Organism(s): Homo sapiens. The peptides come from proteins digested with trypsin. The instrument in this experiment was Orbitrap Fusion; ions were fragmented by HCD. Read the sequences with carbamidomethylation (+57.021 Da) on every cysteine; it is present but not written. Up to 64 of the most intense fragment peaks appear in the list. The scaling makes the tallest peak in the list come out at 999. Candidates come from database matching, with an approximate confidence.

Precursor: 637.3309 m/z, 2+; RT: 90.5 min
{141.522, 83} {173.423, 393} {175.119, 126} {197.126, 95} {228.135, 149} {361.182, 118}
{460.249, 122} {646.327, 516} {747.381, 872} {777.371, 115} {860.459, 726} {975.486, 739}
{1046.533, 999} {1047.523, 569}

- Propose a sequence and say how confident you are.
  {"AGVADLTWVGER": "99%"}

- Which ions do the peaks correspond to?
  175.119: y1 | 228.135: b3 | 361.182: y3 | 460.249: y4 | 646.327: y5 | 747.381: y6 | 860.459: y7 | 975.486: y8 | 1046.533: y9

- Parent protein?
  Methylosome protein WDR77 (WDR77, Q9BQA1), residues 81 to 92.

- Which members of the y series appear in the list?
  y1, y3, y4, y5, y6, y7, y8 and y9.

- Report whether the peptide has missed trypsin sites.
  Missed cleavages: none.

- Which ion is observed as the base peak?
  Peak m/z 1046.533 -> y9: the last 9 residues (ADLTWVGER), charge 1+.